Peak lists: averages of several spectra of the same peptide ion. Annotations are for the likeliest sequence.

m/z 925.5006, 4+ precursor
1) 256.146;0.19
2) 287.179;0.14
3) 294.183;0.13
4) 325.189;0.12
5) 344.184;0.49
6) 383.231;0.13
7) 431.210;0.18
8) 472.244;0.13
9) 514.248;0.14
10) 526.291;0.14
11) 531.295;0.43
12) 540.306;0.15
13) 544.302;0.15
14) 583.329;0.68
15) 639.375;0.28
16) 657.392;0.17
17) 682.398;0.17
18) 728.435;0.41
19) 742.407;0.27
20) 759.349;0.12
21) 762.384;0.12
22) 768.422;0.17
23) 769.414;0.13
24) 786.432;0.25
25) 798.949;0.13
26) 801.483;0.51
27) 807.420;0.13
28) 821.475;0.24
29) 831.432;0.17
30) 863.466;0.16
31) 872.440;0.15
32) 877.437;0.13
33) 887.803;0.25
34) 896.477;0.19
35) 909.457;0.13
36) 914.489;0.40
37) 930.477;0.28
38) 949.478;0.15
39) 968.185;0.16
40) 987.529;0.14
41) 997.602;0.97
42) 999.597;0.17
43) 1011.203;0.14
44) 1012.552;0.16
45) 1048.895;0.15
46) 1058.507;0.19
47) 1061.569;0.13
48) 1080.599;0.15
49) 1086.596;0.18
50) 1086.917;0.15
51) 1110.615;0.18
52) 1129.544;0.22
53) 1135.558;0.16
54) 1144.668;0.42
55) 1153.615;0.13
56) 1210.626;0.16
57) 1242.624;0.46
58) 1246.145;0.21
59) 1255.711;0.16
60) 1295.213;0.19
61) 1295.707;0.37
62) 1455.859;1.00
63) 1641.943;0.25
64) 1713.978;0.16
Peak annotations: 801.483 = y7, 997.602 = y9, 1144.668 = y10, 1455.859 = y13, 728.435 = y13++, 1641.943 = y14, 821.475 = y14++, 1295.213 = y22++, 344.184 = b3, 544.302 = b5, 657.392 = b6, 786.432 = b7, 914.489 = b8, 1110.615 = b10, 526.291 = b5-H2O, 639.375 = b6-H2O, 768.422 = b7-H2O, 896.477 = b8-H2O, 294.183 = internal PVP, 325.189 = internal QPV, 431.210 = internal PWF, 472.244 = internal TLEQ, 769.414 = b7-H2O isotope, 1295.707 = y22++ isotope
Proposed sequence: TLEVTLEQPVPWFTTMLAWPTLFPVPHHVIAK
Confidence in the match: probable
Mods: none
Molecular formula: C179H268N40O43S
Calculated monoisotopic mass: 3697.9735 Da
Share of listed intensity explained: 50%
From protein: Probable deoxycholate-binding periplasmic protein YgiS (ygiS, Q46863)
Residues: 164-195
Organism: Escherichia coli
Residues the ladder does not order: T1-E3, V4-T5, P9-V10, P11-A18, P20-L22, P24-V25, P26-K32

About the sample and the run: The biological source of the sample is Escherichia coli. Method used for fragmentation: HCD.